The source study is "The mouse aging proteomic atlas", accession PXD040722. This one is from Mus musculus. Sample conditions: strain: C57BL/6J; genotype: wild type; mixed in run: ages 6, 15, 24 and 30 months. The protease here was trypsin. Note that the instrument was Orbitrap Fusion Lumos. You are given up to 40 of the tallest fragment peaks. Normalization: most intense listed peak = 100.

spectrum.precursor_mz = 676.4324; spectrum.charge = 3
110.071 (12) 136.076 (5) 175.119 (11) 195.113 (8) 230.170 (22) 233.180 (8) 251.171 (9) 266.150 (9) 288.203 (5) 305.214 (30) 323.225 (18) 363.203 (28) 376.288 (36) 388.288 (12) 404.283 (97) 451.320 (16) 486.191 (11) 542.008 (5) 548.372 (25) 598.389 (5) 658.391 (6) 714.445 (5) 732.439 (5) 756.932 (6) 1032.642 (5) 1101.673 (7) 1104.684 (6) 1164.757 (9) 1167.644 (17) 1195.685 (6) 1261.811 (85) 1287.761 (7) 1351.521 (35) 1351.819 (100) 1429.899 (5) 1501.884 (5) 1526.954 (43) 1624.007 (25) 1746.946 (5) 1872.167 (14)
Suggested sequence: [TMTpro]-VPPPAPPSK[TMTpro]PK[TMTpro] [99%]
Elemental formula: C77[13C]21H162N16[15N]6O22
Calculated mass: 2026.2761 Da
Precursor error: -0.3 ppm
Intensity explained: 56%
Bonds covered: 7 of 10
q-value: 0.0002
Protein: SH3 and PX domain-containing protein 2A (Sh3pxd2a, O89032)
Protein's organism: Mus musculus
Neutral mass: 2026.275 Da
Stretches of unproven order: P4-A5, P7-K9
Marked peaks:
- y1, 451.320
- y2, 548.372
- y5, 1164.757
- y6, 1261.811
- y8, 1429.899
- y9, 1526.954
- y10, 1624.007
- y10^3+, 542.008
- b1, 404.283
- b3, 598.389
- a1, 376.288
- int. PP, 195.113
- int. PPA, 266.150
- int. PPPA, 363.203
- int. PPSK[TMTpro], 714.445
- whole tag, 305.214